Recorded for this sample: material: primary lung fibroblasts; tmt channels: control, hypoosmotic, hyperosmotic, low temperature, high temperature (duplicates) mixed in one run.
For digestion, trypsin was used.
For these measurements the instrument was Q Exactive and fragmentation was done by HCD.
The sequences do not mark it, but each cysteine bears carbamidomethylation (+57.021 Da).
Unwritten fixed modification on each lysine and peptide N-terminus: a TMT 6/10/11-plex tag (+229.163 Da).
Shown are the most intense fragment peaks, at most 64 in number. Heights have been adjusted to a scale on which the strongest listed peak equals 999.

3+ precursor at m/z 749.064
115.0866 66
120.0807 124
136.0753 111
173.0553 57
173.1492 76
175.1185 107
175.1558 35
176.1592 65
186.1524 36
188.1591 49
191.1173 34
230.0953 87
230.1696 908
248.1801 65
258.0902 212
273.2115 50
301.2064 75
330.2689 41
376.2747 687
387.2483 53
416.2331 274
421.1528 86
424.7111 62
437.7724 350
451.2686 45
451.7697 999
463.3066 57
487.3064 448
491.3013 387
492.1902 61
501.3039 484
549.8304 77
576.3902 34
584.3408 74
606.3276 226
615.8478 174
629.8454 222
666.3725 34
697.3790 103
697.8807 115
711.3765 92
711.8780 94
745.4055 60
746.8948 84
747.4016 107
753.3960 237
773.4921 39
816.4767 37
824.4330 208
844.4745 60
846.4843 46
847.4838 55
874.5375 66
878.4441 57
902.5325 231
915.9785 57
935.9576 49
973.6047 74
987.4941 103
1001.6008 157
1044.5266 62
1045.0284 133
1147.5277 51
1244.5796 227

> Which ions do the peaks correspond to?
120.0807,imm. F
136.0753,imm. Y
230.0953,internal PC-28
230.1696,tag ion
258.0902,internal PC
273.2115,a1
301.2064,b1
376.2747,y1
387.2483,b3(2+)
416.2331,b2
421.1528,internal PCY
451.7697,b4(2+)
487.3064,internal KE
491.3013,y2
492.1902,internal PCYA
501.3039,b5(2+)
549.8304,b6(2+)
606.3276,y3
629.8454,b7(2+)
711.3765,b8(2+)
711.8780,b8(2+) isotope
746.8948,b9(2+)
747.4016,b9(2+) isotope
753.3960,y4
773.4921,b3
824.4330,y5
874.5375,a4
902.5325,b4
973.6047,a5
987.4941,y6
1001.6008,b5
1147.5277,y7
1244.5796,y8

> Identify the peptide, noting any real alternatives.
ADKEVPCYAFDDK [99%]